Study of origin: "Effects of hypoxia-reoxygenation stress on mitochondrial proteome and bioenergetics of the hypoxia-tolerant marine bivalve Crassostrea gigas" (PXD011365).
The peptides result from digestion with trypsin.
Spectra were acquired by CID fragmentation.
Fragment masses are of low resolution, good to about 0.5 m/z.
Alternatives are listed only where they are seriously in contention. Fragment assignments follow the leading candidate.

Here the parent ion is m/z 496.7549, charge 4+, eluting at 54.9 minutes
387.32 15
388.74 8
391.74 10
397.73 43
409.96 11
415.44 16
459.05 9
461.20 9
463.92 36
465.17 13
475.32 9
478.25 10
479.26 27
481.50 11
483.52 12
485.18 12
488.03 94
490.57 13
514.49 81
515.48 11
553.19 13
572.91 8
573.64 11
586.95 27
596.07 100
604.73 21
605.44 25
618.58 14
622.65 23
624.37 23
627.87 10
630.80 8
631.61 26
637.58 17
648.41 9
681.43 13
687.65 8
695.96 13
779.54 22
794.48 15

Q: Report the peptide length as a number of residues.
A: Length: 16 residues.

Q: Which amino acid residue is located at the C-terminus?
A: R, that is, arginine.

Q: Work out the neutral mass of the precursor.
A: (m/z − 1.00728) × 4 = 1982.990 Da.

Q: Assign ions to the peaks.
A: 387.32 -> y3+ | 397.73 -> y9+++ or b7++ | 463.92 -> y7++ | 465.17 -> b4+ | 479.26 -> b8++ | 514.49 -> y8++ | 573.64 -> b10++ or y4+ | 596.07 -> y9++ | 631.61 -> y10++ | 687.65 -> y11-NH3++ | 695.96 -> y11++ | 794.48 -> b7+

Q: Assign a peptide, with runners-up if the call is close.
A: LTHLEEAYTSEHWLVR
ID confidence: 99%

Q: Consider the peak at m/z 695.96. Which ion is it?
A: Ion: y11++. m/z: 695.96. Corresponds to the last 11 residues (EAYTSEHWLVR), charge 2+.

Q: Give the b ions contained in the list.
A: b4, b7 and b8.

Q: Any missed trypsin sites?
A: It has none.